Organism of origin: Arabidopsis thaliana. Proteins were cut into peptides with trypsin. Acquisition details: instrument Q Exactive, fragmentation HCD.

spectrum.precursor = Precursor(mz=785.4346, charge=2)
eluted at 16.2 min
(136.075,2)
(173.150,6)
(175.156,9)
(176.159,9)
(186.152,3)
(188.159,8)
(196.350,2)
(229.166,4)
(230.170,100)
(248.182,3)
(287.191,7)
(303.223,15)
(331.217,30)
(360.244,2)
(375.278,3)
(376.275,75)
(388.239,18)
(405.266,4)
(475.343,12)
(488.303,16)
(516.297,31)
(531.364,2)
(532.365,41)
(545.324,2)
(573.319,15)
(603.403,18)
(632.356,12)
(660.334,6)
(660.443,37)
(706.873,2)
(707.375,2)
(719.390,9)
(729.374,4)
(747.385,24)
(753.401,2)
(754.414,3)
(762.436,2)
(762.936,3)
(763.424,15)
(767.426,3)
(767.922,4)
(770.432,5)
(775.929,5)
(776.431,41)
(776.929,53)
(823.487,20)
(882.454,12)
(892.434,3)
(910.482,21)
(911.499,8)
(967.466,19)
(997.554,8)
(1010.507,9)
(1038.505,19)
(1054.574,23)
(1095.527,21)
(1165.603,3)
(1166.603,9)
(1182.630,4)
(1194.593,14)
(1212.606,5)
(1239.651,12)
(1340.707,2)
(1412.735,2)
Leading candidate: (tmt)-TGQGSSYGAGVK(tmt)
Estimated confidence: 99%
Calculated monoisotopic mass: 1568.8564 Da; Share of listed intensity explained: 76%; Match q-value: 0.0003; Measured neutral mass: 1568.855 Da
Assigned peaks:
ion	m/z
immonium Y	136.075
intact tag	230.170
a1	303.223
b1	331.217
a2	360.244
y1	376.275
b2	388.239
y2	475.343
a3	488.303
b3	516.297
y3	532.365
a4	545.324
b4	573.319
y4	603.403
a6	719.390
b6-H2O	729.374
b6	747.385
precursor-H2O 2+	776.431
precursor-H2O 2+ 13C	776.929
y6	823.487
b7-H2O	892.434
b8	967.466
y8	997.554
a9	1010.507
b9	1038.505
y9	1054.574
b10	1095.527
y10-NH3	1165.603
a11	1166.603
y10	1182.630
b11	1194.593
y11	1239.651